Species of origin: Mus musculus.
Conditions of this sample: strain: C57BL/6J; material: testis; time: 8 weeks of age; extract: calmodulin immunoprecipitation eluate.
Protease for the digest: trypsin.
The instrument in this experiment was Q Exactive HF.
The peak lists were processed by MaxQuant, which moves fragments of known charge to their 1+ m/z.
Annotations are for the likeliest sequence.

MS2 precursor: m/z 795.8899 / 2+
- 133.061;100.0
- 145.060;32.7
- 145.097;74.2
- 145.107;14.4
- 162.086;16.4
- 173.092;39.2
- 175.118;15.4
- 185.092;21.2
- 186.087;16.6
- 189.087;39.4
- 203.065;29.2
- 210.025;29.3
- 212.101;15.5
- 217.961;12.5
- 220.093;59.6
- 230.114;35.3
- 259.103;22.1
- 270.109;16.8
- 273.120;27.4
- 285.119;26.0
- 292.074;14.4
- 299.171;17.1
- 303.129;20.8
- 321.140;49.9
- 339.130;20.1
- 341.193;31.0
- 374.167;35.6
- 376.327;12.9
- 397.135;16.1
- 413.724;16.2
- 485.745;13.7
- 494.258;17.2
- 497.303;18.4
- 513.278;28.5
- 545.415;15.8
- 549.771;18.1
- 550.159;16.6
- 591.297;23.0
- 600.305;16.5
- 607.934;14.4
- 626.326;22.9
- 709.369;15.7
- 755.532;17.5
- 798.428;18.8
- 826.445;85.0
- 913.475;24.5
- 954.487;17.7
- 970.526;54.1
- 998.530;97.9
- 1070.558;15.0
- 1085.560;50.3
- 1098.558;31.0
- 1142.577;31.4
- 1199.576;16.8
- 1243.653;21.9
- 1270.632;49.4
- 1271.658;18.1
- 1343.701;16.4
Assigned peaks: 133.061 is y(1) | 145.097 is a(2) | 173.092 is b(2) | 203.065 is y(2)-NH3 | 220.093 is y(2) | 273.120 is internal-SGQ | 303.129 is y(3)-H2O | 321.140 is y(3) | 341.193 is internal-PSR | 374.167 is internal-SGQT | 513.278 is b(5) | 626.326 is internal-PSRPTS | 970.526 is a(10) | 998.530 is b(10) | 1085.560 is b(11) | 1142.577 is b(12) | 1270.632 is b(13)
Candidates:
  TAPSRPTSTVSGQTSN (prob. 0.99)
Mods: none | Calculated monoisotopic mass: 1589.7645 Da | Error: +0.5 ppm | Explained intensity: 48% | Bond coverage: 8 of 15 | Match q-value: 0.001 | Organism: Mus musculus